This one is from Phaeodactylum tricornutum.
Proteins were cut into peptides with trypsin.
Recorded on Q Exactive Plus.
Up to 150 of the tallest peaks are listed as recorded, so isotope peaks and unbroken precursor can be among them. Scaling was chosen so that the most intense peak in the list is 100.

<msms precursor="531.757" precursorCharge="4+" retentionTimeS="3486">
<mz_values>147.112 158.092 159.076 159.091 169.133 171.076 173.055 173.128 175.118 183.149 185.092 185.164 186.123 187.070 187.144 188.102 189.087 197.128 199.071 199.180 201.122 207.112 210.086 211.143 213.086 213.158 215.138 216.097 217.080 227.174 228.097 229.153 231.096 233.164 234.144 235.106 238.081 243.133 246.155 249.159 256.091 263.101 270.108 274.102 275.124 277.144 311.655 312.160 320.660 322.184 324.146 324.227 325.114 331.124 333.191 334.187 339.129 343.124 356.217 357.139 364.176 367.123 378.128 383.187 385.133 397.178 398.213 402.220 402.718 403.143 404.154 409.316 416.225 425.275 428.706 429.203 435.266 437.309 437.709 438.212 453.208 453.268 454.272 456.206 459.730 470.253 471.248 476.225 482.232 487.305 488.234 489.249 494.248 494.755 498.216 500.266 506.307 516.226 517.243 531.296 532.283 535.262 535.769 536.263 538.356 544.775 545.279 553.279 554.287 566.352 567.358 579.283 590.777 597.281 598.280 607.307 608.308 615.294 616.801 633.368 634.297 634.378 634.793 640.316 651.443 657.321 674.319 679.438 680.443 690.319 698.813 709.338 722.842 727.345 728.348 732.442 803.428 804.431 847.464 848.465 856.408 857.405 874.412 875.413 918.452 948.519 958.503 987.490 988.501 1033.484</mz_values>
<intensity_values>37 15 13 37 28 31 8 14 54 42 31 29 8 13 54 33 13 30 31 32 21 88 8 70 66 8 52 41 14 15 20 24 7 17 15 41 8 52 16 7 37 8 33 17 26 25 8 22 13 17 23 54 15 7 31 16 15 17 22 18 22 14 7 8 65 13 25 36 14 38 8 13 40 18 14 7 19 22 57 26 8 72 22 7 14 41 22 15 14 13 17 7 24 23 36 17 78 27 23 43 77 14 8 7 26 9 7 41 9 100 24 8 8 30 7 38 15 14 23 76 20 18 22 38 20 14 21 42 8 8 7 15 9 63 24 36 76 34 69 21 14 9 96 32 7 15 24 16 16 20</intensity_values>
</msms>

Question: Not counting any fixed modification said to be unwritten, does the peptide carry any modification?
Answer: Nope.

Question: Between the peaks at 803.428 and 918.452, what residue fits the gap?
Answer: The separation is 115.024, consistent with aspartate (D) at residue mass 115.027.

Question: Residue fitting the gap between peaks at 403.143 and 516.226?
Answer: With a residue mass of 113.084, leucine or isoleucine (L/I) matches the gap of 113.083.

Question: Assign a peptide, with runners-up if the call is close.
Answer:
1. DGTEIVLESFDDPVHHWK: 0.99

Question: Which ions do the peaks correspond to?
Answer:
* 803.428 = y6
* 385.133 = b4-H2O
* 470.253 = y3
* 403.143 = b4
* 607.307 = y4
* 159.091 = Imm-W
* 147.112 = y1
* 256.091 = b3-H2O
* 402.220 = y6++
* 498.216 = b5-H2O
* 804.431 = y6 isotope
* 333.191 = y2
* 597.281 = b6-H2O
* 516.226 = b5
* 517.243 = y8++
* 634.793 = y10++ isotope
* 634.297 = y10++
* 1033.484 = y8
* 274.102 = b3
* 488.234 = a5
* 608.308 = y4 isotope
* 402.718 = y6++ isotope
* 615.294 = b6
* 459.730 = y7++
* 590.777 = y9++
* 173.055 = b2
* 698.813 = y11++
* 918.452 = y7
* 598.280 = b6-H2O isotope

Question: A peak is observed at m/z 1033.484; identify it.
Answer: The identity of the m/z 1033.484 peak is y8: the last 8 residues (DDPVHHWK), charge 1+.

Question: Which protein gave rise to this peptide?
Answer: NADH:ubiquinone oxidoreductase intermediate-associated protein 30 domain-containing protein (PTTT1_LOCUS33728, A0A8J9SD32), residues 23 to 40.

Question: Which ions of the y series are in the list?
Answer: y1, y2, y3, y4, y6, y7, y8, y9, y10 and y11.

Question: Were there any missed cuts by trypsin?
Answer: Zero.